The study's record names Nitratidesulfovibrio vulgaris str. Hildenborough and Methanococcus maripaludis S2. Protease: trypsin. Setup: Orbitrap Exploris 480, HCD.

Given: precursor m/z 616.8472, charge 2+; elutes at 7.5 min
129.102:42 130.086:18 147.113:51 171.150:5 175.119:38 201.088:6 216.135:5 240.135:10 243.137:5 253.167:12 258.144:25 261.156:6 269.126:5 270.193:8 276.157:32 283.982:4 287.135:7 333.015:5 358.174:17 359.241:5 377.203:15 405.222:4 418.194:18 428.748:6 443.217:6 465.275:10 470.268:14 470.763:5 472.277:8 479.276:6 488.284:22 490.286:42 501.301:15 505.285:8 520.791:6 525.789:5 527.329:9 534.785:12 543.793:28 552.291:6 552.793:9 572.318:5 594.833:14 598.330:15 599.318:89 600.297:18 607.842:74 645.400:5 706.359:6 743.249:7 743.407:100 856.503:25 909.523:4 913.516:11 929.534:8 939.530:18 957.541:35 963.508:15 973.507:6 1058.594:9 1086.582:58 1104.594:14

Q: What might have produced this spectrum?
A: {"IRKETDLTEK": "secure, 99%"}

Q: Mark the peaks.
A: [(129.102, "y(1)-H2O+"), (130.086, "y(1)-NH3+"), (147.113, "y(1)+"), (253.167, "b(2)-NH3+"), (258.144, "y(2)-H2O+"), (270.193, "b(2)+"), (276.157, "y(2)+"), (377.203, "y(3)+"), (428.748, "b(7)++"), (470.268, "b(8)-H2O++"), (470.763, "b(8)-NH3++"), (472.277, "y(4)-H2O+"), (479.276, "b(8)++"), (490.286, "y(4)+"), (527.329, "b(4)+"), (534.785, "b(9)-H2O++"), (543.793, "b(9)++"), (607.842, "parent-H2O++"), (706.359, "y(6)+"), (743.407, "b(6)+"), (856.503, "b(7)+"), (939.530, "b(8)-H2O+"), (957.541, "b(8)+"), (963.508, "y(8)+"), (1058.594, "a(9)+"), (1086.582, "b(9)+")]

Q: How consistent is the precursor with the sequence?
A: Compared with the calculated m/z (616.8459), the error amounts to +2.1 ppm.

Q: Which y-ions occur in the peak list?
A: y1, y2, y3, y4, y6 and y8.

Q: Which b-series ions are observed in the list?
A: b2, b4, b6, b7, b8 and b9.

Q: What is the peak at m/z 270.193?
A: The annotation at m/z 270.193 is b(2)+, which stands for the first 2 residues (IR), charge 1+.